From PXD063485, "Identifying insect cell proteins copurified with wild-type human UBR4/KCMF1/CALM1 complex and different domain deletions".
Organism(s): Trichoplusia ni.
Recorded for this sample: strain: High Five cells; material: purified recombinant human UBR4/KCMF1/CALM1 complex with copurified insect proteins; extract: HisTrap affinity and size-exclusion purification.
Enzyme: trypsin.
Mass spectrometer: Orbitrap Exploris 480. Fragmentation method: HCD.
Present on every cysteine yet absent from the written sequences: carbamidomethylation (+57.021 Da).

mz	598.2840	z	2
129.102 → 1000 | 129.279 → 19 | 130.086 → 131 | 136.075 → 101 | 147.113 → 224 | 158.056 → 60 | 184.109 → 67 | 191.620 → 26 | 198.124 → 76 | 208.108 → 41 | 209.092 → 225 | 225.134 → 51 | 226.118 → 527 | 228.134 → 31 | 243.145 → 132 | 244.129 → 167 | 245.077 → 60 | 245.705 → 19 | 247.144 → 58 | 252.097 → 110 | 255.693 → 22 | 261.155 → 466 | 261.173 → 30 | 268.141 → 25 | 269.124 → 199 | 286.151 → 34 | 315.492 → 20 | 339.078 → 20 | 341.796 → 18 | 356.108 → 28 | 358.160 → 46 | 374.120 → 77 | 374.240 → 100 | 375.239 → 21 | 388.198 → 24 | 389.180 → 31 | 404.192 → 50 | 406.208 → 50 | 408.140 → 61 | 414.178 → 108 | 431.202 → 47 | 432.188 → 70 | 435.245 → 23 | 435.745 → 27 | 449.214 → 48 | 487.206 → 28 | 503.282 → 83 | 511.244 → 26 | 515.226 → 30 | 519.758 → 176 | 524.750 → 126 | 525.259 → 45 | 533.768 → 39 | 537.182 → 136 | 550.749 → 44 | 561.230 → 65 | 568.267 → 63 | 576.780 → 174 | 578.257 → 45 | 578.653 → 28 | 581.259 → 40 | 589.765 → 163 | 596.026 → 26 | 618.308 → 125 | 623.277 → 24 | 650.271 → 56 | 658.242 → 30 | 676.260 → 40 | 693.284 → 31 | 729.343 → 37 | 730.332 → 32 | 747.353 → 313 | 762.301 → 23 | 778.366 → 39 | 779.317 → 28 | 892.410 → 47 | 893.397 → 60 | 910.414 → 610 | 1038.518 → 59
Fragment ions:
129.102	y1-H2O+
910.414	y7+
261.155	y2+
747.353	y6+
147.113	y1+
269.124	b2-NH3+
519.758	y8++
244.129	y2-NH3+
589.765	precursor-NH3++
537.182	internal-YEDE
243.145	y2-H2O+
130.086	y1-NH3+
618.308	y5+
136.075	immonium Y
374.240	y3+
503.282	y4+
374.120	internal-EDE
432.188	b3-NH3+
561.230	b4-NH3+
408.140	internal-YED
245.077	internal-ED
158.056	b1+
893.397	y7-NH3+
1038.518	y8+
449.214	b3+
431.202	b3-H2O+
892.410	y7-H2O+
358.160	internal-DEI
578.257	b4+
676.260	b5-NH3+
729.343	y6-H2O+
286.151	b2+
730.332	y6-NH3+
228.134	internal-IN
693.284	b5+
356.108	internal-EDE-H2O
487.206	internal-EDEI
511.244	y8-NH3++
268.141	b2-H2O+
Top candidate: (+43.01)-NKYEDEINK (probable)
Modifications: carbamylation on the N-terminus
Formula: C50H78N14O20
Theoretical neutral mass: 1194.5517 Da
Error: +1.5 ppm
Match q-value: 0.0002
Observed mass: 1194.553 Da